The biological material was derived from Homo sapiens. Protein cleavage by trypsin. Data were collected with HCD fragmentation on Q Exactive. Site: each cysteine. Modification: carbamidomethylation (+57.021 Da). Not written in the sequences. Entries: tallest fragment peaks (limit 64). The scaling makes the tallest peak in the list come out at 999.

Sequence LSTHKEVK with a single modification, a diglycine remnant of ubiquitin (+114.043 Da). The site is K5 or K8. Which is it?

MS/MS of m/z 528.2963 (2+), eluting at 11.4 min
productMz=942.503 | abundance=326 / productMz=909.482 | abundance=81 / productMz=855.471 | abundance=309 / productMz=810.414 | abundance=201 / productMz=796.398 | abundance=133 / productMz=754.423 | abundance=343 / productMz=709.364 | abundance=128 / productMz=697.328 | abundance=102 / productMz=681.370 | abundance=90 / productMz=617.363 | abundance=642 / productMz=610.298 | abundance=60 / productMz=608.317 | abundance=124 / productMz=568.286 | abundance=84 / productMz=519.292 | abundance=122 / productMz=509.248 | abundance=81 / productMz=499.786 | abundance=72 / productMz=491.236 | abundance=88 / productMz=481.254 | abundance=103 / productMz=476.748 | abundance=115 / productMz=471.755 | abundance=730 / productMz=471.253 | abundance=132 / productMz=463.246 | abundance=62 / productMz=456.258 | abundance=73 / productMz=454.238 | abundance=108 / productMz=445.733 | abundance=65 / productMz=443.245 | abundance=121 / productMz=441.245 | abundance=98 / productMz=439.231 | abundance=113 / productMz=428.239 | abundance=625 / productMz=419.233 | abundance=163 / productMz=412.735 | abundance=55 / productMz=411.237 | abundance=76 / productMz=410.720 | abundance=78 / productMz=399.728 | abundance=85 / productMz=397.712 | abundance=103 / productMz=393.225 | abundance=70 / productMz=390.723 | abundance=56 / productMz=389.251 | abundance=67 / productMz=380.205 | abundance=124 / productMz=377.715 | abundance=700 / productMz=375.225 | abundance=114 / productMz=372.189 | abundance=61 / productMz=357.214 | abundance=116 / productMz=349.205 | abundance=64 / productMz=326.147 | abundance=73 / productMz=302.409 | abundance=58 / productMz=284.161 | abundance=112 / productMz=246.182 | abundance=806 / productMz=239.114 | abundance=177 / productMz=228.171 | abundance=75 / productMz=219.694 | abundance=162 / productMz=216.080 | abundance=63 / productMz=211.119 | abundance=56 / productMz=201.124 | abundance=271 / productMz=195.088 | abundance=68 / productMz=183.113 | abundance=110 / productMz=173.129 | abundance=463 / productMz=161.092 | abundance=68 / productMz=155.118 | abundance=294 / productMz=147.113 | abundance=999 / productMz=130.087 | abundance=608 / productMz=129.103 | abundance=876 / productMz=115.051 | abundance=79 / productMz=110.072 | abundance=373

LSTHK[GG]EVK, with K5 as the site. What is seen for y1 at 147.113, y2 at 246.182 and b6 at 810.414 fits K5 and does not fit K8.

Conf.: 0.99
Assignments:
H immonium	110.072
y1-H2O	129.103
y1-NH3	130.087
y1	147.113
a2	173.129
b2-H2O	183.113
b2	201.124
internal TH-CO	211.119
y2-H2O	228.171
internal TH	239.114
y2	246.182
b3-H2O	284.161
internal STH	326.147
y3-H2O	357.214
internal K[GG]E	372.189
y3	375.225
y5(2+)	377.715
internal HK[GG]	380.205
a4	411.237
y6-H2O(2+)	419.233
y6(2+)	428.239
b4	439.231
y7-NH3(2+)	463.246
y7(2+)	471.755
internal THK[GG]	481.254
internal HK[GG]E-H2O	491.236
internal HK[GG]E	509.248
p-H2O(2+)	519.292
internal STHK[GG]	568.286
internal HK[GG]EV	608.317
internal THK[GG]E	610.298
y4	617.363
b5	681.370
y5	754.423
b6	810.414
y6	855.471
b7	909.482
y7	942.503